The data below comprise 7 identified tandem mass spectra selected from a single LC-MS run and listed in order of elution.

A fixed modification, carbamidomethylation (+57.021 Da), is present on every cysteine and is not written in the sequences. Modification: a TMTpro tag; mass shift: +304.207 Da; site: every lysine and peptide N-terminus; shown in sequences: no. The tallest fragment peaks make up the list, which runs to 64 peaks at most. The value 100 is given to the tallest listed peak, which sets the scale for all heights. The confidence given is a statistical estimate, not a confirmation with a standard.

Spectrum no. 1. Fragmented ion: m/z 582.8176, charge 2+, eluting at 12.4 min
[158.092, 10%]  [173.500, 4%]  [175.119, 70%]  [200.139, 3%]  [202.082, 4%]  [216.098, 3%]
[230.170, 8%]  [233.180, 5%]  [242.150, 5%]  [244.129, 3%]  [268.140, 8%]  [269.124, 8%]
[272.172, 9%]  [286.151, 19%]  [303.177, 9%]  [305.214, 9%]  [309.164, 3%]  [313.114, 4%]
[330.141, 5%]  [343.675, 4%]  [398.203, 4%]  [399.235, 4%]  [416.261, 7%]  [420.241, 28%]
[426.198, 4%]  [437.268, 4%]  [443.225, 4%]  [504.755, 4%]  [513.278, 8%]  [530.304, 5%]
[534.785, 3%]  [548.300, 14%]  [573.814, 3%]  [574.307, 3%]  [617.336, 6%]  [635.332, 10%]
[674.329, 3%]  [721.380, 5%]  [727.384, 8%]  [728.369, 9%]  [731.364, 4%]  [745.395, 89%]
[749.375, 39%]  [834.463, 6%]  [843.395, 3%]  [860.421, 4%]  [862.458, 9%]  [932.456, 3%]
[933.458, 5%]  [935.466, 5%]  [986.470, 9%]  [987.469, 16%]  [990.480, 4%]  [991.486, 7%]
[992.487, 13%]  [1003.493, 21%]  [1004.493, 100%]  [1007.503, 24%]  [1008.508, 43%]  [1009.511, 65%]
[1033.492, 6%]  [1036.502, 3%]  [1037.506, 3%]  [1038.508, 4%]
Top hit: DQSNIQR (confidence 90%); DQSNLQR (confidence 10%)
PTMs: only the fixed ones; Cleavages seen: 6 of 6; Residues whose order the peaks leave open: none
Peak identities under the best match: 158.092 [y1-NH3], 175.119 [y1], 202.082 [int. SN], 216.098 [int. QS], 242.150 [int. IQ], 286.151 [y2-NH3], 303.177 [y2], 305.214 [intact tag], 330.141 [int. QSN], 399.235 [y3-NH3], 416.261 [y3], 420.241 [b1], 443.225 [int. QSNI], 513.278 [y4-NH3], 530.304 [y4], 548.300 [b2], 573.814 [precursor-H2O++], 574.307 [precursor-NH3++], 617.336 [y5], 635.332 [b3], 721.380 [a4], 727.384 [y6-H2O], 728.369 [y6-NH3], 731.364 [b4-H2O], 745.395 [y6], 749.375 [b4], 834.463 [a5], 862.458 [b5]

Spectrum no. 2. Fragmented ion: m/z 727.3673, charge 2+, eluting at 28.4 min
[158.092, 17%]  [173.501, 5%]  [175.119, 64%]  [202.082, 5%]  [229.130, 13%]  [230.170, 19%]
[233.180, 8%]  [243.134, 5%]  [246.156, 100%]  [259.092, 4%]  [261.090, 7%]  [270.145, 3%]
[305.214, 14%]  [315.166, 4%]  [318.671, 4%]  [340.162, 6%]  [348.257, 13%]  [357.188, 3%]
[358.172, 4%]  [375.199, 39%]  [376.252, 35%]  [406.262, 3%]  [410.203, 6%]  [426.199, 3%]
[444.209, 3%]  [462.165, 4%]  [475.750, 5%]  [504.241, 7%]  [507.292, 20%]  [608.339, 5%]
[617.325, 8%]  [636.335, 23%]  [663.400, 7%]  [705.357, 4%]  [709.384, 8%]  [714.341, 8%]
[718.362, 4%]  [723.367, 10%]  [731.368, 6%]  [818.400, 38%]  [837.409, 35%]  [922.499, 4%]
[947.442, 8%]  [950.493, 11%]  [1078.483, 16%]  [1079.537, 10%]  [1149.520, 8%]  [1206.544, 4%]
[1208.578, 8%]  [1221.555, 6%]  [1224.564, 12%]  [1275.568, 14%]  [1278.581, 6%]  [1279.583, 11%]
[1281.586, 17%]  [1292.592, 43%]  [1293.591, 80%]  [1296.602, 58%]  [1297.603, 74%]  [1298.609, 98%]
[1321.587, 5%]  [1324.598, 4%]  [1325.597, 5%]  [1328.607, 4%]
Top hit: AMESNLEEAR (confidence 99%)
PTMs: only the fixed ones; Cleavages seen: 9 of 9; Residues whose order the peaks leave open: none
Peak identities: 158.092 [y1-NH3], 175.119 [y1], 202.082 [int. SN], 229.130 [y2-NH3], 243.134 [int. LE], 246.156 [y2], 259.092 [int. EE], 261.090 [int. ME], 305.214 [intact tag], 315.166 [int. SNL], 348.257 [a1], 357.188 [y3-H2O], 358.172 [y3-NH3], 375.199 [y3], 376.252 [b1], 444.209 [int. ESNL], 462.165 [int. MESN], 504.241 [y4], 507.292 [b2], 608.339 [a3], 617.325 [y5], 636.335 [b3], 705.357 [b4-H2O], 714.341 [y6-NH3], 718.362 [precursor-H2O++], 723.367 [b4], 731.368 [y6], 818.400 [y7], 837.409 [b5], 922.499 [a6], 947.442 [y8], 950.493 [b6], 1078.483 [y9], 1079.537 [b7], 1208.578 [b8]

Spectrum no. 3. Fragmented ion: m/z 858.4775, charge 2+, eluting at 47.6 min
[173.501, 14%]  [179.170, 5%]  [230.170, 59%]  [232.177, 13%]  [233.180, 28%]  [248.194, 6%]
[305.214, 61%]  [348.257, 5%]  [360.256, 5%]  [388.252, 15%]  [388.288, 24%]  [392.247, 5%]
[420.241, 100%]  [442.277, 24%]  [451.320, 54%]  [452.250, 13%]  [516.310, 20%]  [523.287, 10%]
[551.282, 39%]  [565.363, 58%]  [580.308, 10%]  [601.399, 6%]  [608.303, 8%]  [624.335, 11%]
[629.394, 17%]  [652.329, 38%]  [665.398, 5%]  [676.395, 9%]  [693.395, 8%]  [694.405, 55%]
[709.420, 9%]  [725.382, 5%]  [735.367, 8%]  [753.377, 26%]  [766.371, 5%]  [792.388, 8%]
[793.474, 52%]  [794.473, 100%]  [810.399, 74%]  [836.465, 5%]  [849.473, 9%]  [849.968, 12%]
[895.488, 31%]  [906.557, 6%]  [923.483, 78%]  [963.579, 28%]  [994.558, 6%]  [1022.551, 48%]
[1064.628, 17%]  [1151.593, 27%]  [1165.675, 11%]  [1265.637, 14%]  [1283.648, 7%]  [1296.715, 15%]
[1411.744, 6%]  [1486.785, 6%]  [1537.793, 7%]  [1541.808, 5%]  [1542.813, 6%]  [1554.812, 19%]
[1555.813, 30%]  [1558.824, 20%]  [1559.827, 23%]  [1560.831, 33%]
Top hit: DMTTGIVENK (confidence 99%)
PTMs: only the fixed ones; Cleavages seen: 9 of 9; Residues whose order the peaks leave open: none
Peak identities: 305.214 [intact tag], 392.247 [a1], 420.241 [b1], 451.320 [y1], 523.287 [a2], 551.282 [b2], 565.363 [y2], 624.335 [a3], 652.329 [b3], 676.395 [y3-H2O], 694.405 [y3], 725.382 [a4], 735.367 [b4-H2O], 753.377 [b4], 792.388 [b5-H2O], 793.474 [y4], 810.399 [b5], 849.473 [precursor-H2O++], 849.968 [precursor-NH3++], 895.488 [a6], 906.557 [y5], 923.483 [b6], 963.579 [y6], 994.558 [a7], 1022.551 [b7], 1064.628 [y7], 1151.593 [b8], 1165.675 [y8], 1265.637 [b9], 1296.715 [y9]

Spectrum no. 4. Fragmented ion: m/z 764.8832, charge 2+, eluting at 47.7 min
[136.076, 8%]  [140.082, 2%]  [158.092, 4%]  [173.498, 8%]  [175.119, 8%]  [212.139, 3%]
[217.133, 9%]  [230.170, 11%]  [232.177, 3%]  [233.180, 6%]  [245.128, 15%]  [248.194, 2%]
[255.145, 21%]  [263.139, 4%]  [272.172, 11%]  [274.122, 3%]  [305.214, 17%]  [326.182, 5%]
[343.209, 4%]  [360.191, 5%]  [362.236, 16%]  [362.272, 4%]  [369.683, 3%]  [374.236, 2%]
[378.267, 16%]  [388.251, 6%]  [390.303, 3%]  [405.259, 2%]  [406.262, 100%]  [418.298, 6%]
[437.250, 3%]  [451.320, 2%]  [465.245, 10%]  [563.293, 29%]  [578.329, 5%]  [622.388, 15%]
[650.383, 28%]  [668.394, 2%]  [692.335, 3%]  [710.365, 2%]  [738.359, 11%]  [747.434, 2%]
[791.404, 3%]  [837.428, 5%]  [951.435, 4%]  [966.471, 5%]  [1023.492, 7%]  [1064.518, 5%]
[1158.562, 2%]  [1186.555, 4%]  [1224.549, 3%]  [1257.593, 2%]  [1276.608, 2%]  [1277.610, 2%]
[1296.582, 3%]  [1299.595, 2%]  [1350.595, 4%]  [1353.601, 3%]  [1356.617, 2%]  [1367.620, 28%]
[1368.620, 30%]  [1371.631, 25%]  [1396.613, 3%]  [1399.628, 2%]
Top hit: CLCVEGYAPR (confidence 99%)
PTMs: only the fixed ones; Cleavages seen: 9 of 9; Residues whose order the peaks leave open: none
Peak identities: 136.076 [imm. Y], 158.092 [y1-NH3], 175.119 [y1], 255.145 [y2-NH3], 272.172 [y2], 305.214 [intact tag], 326.182 [y3-NH3], 343.209 [y3], 437.250 [a1], 465.245 [b1], 563.293 [y5], 578.329 [b2], 692.335 [y6], 710.365 [a3], 738.359 [b3], 791.404 [y7], 837.428 [b4], 951.435 [y8], 966.471 [b5], 1023.492 [b6], 1064.518 [y9], 1158.562 [a7], 1186.555 [b7], 1257.593 [b8]

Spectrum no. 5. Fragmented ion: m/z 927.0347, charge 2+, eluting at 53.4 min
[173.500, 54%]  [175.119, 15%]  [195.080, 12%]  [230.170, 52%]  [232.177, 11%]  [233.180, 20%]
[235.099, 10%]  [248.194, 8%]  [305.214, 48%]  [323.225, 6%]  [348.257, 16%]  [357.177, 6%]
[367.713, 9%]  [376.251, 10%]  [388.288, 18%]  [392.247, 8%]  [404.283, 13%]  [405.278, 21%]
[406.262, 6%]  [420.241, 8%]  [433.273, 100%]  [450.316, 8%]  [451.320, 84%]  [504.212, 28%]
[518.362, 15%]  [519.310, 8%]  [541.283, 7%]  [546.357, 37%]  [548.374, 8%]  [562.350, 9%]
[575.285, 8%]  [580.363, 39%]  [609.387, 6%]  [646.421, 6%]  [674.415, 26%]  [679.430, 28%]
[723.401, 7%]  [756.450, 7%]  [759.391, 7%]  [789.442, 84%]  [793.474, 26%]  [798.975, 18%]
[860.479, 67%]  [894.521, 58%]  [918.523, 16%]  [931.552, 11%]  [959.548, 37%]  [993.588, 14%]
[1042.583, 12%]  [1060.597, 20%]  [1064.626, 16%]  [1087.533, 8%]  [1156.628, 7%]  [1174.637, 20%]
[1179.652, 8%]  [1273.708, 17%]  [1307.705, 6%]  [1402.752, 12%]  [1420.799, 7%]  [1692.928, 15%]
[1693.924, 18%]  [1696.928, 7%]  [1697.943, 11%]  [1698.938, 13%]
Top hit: QLQDAVTNVEK (confidence 99%)
PTMs: only the fixed ones; Cleavages seen: 10 of 10; Residues whose order the peaks leave open: none
Peak identities: 305.214 [intact tag], 357.177 [int. LQD], 405.278 [a1], 433.273 [b1], 451.320 [y1], 518.362 [a2], 546.357 [b2], 562.350 [y2-H2O], 580.363 [y2], 646.421 [a3], 674.415 [b3], 679.430 [y3], 789.442 [b4], 793.474 [y4], 860.479 [b5], 894.521 [y5], 918.523 [precursor-NH3++], 931.552 [a6], 959.548 [b6], 993.588 [y6], 1042.583 [b7-H2O], 1060.597 [b7], 1064.626 [y7], 1156.628 [b8-H2O], 1174.637 [b8], 1179.652 [y8], 1273.708 [b9], 1307.705 [y9], 1402.752 [b10], 1420.799 [y10]

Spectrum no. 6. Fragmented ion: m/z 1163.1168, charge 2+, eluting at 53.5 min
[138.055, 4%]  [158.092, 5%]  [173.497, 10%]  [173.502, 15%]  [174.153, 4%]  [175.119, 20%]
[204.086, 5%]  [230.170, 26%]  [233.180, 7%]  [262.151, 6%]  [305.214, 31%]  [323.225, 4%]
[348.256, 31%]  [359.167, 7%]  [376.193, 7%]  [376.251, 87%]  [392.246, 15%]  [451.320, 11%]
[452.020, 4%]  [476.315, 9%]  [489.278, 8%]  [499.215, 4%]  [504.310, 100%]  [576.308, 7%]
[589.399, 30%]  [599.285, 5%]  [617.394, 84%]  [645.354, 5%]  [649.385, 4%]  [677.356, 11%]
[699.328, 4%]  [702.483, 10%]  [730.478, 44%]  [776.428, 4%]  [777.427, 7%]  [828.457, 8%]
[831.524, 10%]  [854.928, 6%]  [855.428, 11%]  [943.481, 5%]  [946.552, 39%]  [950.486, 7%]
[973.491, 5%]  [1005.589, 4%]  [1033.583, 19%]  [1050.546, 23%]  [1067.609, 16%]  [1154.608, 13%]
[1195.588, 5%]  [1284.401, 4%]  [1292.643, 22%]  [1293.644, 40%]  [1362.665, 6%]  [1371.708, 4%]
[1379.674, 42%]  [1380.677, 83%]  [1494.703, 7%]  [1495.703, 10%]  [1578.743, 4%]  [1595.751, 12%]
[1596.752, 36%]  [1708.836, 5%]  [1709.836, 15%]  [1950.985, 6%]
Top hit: AQLITDSPGSTSSVTSINSR (confidence 99%)
PTMs: only the fixed ones; Cleavages seen: 16 of 19; Residues whose order the peaks leave open: G9-T11
Peak identities: 158.092 [y1-NH3], 175.119 [y1], 262.151 [y2], 305.214 [intact tag], 348.256 [a1], 359.167 [y3-NH3], 376.193 [y3], 376.251 [b1], 476.315 [a2], 489.278 [y4], 504.310 [b2], 576.308 [y5], 589.399 [a3], 617.394 [b3], 677.356 [y6], 702.483 [a4], 730.478 [b4], 776.428 [y7], 831.524 [b5], 854.928 [y17++], 855.428 [y17++ 13C], 946.552 [b6], 950.486 [y9], 1005.589 [a7], 1033.583 [b7], 1154.608 [precursor-NH3++], 1195.588 [y12], 1292.643 [y13], 1379.674 [y14], 1494.703 [y15], 1495.703 [y15 13C], 1595.751 [y16], 1708.836 [y17]

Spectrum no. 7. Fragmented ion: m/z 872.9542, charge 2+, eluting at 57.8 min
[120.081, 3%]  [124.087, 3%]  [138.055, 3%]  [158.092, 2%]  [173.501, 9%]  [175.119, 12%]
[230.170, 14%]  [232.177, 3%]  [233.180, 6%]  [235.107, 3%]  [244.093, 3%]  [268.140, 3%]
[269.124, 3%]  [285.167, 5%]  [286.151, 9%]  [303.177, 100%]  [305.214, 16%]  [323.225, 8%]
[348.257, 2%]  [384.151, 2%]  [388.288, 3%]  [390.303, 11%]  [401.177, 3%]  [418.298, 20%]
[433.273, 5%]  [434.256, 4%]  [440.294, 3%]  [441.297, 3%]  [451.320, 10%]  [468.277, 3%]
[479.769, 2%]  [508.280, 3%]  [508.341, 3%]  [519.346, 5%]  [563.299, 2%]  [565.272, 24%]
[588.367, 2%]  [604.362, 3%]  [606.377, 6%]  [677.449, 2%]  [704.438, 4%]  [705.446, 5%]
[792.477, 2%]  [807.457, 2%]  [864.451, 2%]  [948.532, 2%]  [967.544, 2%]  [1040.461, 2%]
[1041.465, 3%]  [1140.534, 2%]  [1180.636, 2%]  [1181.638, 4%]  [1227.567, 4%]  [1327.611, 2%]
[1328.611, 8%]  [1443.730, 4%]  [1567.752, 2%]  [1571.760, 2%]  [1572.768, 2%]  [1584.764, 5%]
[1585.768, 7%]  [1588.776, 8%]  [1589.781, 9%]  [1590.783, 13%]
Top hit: LTSVSSSVDFDQR (confidence 99%)
PTMs: only the fixed ones; Cleavages seen: 8 of 12; Residues whose order the peaks leave open: S6-D9, F10-D11
Peak identities: 120.081 [imm. F], 158.092 [y1-NH3], 175.119 [y1], 244.093 [int. DQ], 285.167 [y2-H2O], 286.151 [y2-NH3], 303.177 [y2], 305.214 [intact tag], 390.303 [a1], 401.177 [y3-NH3], 418.298 [b1], 519.346 [b2], 565.272 [y4], 588.367 [b3-H2O], 606.377 [b3], 677.449 [a4], 705.446 [b4], 792.477 [b5], 948.532 [b7-H2O], 1040.461 [y9], 1180.636 [b9], 1327.611 [y12]

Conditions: The sample material stems from Rattus norvegicus. Experimental condition: material: whole brain. Proteins were cut into peptides with trypsin. Instrument: Orbitrap Fusion (fragmentation by HCD).